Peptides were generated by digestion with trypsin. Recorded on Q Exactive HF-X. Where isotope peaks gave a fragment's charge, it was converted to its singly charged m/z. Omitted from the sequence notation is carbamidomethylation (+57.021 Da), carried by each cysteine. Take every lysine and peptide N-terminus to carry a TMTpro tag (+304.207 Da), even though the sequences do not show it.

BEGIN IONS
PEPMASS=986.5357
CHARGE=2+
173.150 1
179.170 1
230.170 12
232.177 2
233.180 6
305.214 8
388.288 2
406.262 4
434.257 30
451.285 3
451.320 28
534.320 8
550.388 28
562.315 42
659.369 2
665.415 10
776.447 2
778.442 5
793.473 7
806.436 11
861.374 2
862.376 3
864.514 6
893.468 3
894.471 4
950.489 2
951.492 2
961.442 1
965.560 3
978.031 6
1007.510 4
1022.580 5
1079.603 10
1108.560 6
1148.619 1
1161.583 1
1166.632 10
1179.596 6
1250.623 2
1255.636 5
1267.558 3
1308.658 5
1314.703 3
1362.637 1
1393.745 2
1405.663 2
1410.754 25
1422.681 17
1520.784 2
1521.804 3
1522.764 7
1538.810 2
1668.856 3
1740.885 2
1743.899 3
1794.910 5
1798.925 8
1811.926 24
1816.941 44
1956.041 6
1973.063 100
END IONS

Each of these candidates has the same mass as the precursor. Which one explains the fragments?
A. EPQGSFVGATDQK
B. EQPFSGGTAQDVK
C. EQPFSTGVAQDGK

The answer is B.

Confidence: 0.99
Peaks accounted for:
562.315,b2
434.257,b1
451.320,y1
550.388,y2
1410.754,y11
1422.681,b11
806.436,b4
1079.603,y8
665.415,y3
1166.632,y9
534.320,a2
305.214,tag ion
793.473,y4
1108.560,b8
1179.596,b9
864.514,y5
778.442,a4
1022.580,y7
1007.510,b7
406.262,a1
965.560,y6
893.468,b5
659.369,b3
776.447,y4-17
1538.810,y12
1405.663,b11-17
950.489,b6
1148.619,y9-18
1161.583,b9-18